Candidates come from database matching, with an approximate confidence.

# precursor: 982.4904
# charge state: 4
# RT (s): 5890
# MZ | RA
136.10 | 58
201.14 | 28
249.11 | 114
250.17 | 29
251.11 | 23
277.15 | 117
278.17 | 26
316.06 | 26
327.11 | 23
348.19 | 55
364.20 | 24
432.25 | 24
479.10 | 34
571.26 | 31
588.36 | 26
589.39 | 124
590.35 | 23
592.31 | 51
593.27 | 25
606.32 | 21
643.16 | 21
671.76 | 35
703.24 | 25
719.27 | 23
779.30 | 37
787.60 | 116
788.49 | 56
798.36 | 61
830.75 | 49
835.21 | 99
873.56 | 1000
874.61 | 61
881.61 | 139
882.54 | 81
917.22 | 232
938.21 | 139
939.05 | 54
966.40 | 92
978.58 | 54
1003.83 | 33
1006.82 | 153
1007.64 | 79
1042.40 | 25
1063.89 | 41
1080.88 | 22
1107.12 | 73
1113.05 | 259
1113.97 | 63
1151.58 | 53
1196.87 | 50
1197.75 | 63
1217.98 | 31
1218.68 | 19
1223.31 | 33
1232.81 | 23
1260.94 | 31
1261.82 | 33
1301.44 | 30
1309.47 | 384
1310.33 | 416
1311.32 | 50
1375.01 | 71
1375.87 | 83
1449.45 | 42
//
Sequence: IYAEDPDNNFMPGAGPLLHLSTPPSDVFTRIETGVR
Confidence: high
Precursor mass error: +0.4 ppm; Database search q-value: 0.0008; Neutral mass: 3925.932 Da
Fragment ions:
imm. Y 136.10
a2 249.11
b2 277.15
b3 348.19
y4 432.25
y10++ 589.39
b5 592.31
b5 iso1 593.27
y14++ 787.60
y24-H2O+++ or y24-NH3+++ 835.21
y25+++ 873.56
y16++ 881.61
y26+++ 917.22
y17++ 938.21
y18++ 1006.82
y31+++ 1113.05
y22++ 1196.87
y24++ 1260.94
y25++ 1309.47
b11 1310.33
b11 iso1 1311.32
y26++ 1375.01
b26++ 1375.87

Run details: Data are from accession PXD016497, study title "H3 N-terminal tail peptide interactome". The biological material was derived from Xenopus laevis. Conditions of this sample: material: egg extract; extract: biotinylated H3.3 N-terminal tail peptide pull-down, streptavidin beads. Proteolysis was carried out with trypsin. The peptide ions were fragmented by HCD; the mass spectrometer was Orbitrap Fusion. Fragment m/z values are accurate only to about 0.5.